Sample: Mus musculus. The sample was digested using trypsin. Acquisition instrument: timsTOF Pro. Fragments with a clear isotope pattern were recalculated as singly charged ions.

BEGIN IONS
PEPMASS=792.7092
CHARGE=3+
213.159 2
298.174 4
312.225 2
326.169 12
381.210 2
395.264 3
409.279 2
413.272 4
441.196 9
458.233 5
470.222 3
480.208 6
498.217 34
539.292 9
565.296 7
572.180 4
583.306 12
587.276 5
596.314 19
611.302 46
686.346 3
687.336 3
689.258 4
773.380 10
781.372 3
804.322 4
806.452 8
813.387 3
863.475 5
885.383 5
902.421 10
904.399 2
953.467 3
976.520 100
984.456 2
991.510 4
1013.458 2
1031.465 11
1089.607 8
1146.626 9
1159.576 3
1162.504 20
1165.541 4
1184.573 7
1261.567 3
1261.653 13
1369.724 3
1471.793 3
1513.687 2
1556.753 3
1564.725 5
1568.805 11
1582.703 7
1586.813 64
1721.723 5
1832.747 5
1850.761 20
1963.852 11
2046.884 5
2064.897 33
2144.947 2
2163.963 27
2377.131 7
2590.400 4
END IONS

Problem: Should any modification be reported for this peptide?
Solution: Modifications to report: none.

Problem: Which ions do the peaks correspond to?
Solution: 213.159 = b2 | 312.225 = b3 | 395.264 = b4-H2O | 413.272 = b4 | 458.233 = y4 | 587.276 = y5 | 686.346 = y6 | 773.380 = y7 | 885.383 = y8-NH3 | 902.421 = y8 | 1013.458 = y9-H2O | 1031.465 = y9 | 1162.504 = y10 | 1261.567 = y11 | 1721.723 = y15 | 1832.747 = y16-H2O | 1850.761 = y16 | 1963.852 = y17 | 2046.884 = y18-H2O | 2064.897 = y18 | 2163.963 = y19

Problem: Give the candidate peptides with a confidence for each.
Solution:
1. VLVTIEEDDTVMEESVESHSK	99%

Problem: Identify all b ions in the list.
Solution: b2, b3 and b4.

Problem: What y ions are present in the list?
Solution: y4, y5, y6, y7, y8, y9, y10, y11, y15, y16, y17, y18 and y19.